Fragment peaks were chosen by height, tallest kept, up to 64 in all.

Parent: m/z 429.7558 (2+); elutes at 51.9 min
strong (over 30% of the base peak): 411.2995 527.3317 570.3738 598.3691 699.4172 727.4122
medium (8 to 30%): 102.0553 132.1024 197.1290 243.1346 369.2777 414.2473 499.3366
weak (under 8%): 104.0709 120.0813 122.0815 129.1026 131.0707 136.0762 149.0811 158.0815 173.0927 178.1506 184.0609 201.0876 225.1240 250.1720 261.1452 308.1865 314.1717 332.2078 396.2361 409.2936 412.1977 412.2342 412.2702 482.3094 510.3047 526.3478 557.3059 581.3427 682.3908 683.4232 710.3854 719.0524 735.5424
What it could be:
1. RLGSIAEI: 0.95
Modifications: none
Monoisotopic mass: 857.4971 Da
Share of listed intensity explained: 76%
Cleavages seen: 4 of 7
From protein: Serrate RNA effector molecule homolog (SRRT, Q9BXP5)
Residues: 133-140
Organism: Homo sapiens
Matched peaks: immonium E (102.0553), y1 (132.1024), int(AE-CO) (173.0927), int(AE) (201.0876), y2-H2O (243.1346), y2 (261.1452), y3-H2O (314.1717), b4-H2O (396.2361), b4 (414.2473), a5 (499.3366), b5-NH3 (510.3047), b5 (527.3317), a6 (570.3738), b6-NH3 (581.3427), b6 (598.3691), a7 (699.4172), b7-NH3 (710.3854), b7 (727.4122)

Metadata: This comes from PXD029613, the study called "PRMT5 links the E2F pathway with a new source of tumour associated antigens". Derived from Homo sapiens. Recorded for this sample: strain: HCT116; material: colon cancer cells. The workflow contained no protease digestion step. For these measurements the instrument was Orbitrap Fusion Lumos.